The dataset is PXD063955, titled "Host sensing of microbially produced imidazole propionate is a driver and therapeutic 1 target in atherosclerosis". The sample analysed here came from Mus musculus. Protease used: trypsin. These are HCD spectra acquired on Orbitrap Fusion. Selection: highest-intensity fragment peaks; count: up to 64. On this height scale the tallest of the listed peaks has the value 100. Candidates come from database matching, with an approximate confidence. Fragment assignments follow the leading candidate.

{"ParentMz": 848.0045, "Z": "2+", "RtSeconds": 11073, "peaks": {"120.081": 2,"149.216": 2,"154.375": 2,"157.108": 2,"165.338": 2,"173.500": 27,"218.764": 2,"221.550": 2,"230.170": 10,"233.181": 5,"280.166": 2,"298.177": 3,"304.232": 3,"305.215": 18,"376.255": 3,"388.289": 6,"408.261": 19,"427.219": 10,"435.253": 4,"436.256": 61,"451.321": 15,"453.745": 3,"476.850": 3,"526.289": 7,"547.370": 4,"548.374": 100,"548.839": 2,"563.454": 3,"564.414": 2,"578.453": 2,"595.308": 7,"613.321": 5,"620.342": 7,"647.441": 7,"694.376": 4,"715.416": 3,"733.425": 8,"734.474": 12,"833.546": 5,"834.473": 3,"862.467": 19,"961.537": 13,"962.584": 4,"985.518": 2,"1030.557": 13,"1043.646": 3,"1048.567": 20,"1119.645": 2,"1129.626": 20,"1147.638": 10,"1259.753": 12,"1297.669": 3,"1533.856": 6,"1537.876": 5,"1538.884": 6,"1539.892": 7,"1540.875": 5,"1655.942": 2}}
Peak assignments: 451.321: y1, 548.374: y2, 647.441: y3, 734.474: y4, 833.546: y5, 962.584: y6, 1259.753: y9, 436.256: b1, 620.342: b3, 733.425: b4, 862.467: b5, 961.537: b6, 1048.567: b7, 1147.638: b8, 715.416: b4-H2O, 1030.557: b7-H2O, 1129.626: b8-H2O, 408.261: a1, 834.473: a5, 1119.645: a8, 280.166: int. PSL-H2O, 298.177: int. PSL, 427.219: int. PSLE, 526.289: int. PSLEV, 613.321: int. PSLEVS, 305.215: tag ion
Suggested sequence: [TMTpro]-MPSLEVSVPK[TMTpro]
Estimated confidence: near certain, 99%
Not ruled out: none
Modified residues: a TMTpro tag on the N-terminus and a TMTpro tag on K10
Molecular formula: C64[13C]14H133N13[15N]4O21S
Monoisotopic mass: 1693.9934 Da
Mass error: +0.6 ppm
Source protein: AHNAK nucleoprotein (Ahnak, E9Q616)
Protein positions: 4684-4693
Organism: Mus musculus
Residues the ladder does not order: P2-S3